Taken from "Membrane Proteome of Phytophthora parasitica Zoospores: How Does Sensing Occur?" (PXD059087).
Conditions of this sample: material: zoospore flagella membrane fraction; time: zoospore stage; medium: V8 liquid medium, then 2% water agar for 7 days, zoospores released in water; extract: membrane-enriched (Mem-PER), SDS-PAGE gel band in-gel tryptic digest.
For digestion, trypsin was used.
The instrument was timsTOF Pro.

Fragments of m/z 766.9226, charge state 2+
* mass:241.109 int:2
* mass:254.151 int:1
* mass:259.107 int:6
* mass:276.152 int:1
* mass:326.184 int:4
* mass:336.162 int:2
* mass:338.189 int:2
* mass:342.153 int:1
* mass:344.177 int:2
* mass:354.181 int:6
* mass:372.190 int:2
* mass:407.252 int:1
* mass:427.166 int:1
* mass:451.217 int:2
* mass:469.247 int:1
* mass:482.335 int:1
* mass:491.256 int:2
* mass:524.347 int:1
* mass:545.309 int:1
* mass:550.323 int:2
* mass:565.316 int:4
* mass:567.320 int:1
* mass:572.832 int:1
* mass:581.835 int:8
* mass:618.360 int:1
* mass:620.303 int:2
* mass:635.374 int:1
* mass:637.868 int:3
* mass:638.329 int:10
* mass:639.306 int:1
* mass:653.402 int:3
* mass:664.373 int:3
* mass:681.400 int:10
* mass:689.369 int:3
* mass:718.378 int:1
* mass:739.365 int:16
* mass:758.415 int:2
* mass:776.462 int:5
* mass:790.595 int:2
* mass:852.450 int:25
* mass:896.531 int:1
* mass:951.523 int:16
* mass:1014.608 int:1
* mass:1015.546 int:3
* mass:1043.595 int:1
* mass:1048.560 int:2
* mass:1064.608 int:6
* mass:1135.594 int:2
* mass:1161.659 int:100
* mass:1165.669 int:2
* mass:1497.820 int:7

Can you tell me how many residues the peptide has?
14 residues long.

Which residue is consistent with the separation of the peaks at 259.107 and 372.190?
The two peaks differ by 113.083; this matches leucine or isoleucine (L/I), residue mass 113.084.

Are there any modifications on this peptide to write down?
Modifications to report: none.

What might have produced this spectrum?
GNSLPLVITFSQEK
Posterior probability: 99%
Also possible: none close

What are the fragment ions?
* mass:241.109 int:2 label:unknown
* mass:254.151 int:1 label:unknown
* mass:259.107 int:6 label:b3
* mass:276.152 int:1 label:y2
* mass:326.184 int:4 label:unknown
* mass:336.162 int:2 label:unknown
* mass:338.189 int:2 label:unknown
* mass:342.153 int:1 label:unknown
* mass:344.177 int:2 label:unknown
* mass:354.181 int:6 label:b4-H2O
* mass:372.190 int:2 label:b4
* mass:407.252 int:1 label:unknown
* mass:427.166 int:1 label:unknown
* mass:451.217 int:2 label:unknown
* mass:469.247 int:1 label:b5
* mass:482.335 int:1 label:unknown
* mass:491.256 int:2 label:y4
* mass:524.347 int:1 label:internal-PLVIT
* mass:545.309 int:1 label:unknown
* mass:550.323 int:2 label:unknown
* mass:565.316 int:4 label:unknown
* mass:567.320 int:1 label:unknown
* mass:572.832 int:1 label:unknown
* mass:581.835 int:8 label:unknown
* mass:618.360 int:1 label:unknown
* mass:620.303 int:2 label:y5-H2O
* mass:635.374 int:1 label:unknown
* mass:637.868 int:3 label:y11++
* mass:638.329 int:10 label:y5
* mass:639.306 int:1 label:unknown
* mass:653.402 int:3 label:a7
* mass:664.373 int:3 label:b7-NH3
* mass:681.400 int:10 label:b7
* mass:689.369 int:3 label:unknown
* mass:718.378 int:1 label:unknown
* mass:739.365 int:16 label:y6
* mass:758.415 int:2 label:parent-NH3++
* mass:776.462 int:5 label:b8-H2O
* mass:790.595 int:2 label:unknown
* mass:852.450 int:25 label:y7
* mass:896.531 int:1 label:unknown
* mass:951.523 int:16 label:y8
* mass:1014.608 int:1 label:unknown
* mass:1015.546 int:3 label:unknown
* mass:1043.595 int:1 label:unknown
* mass:1048.560 int:2 label:unknown
* mass:1064.608 int:6 label:y9
* mass:1135.594 int:2 label:unknown
* mass:1161.659 int:100 label:y10
* mass:1165.669 int:2 label:unknown
* mass:1497.820 int:7 label:unknown

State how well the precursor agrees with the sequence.
The computed m/z is 766.9196; the error is therefore +3.9 ppm.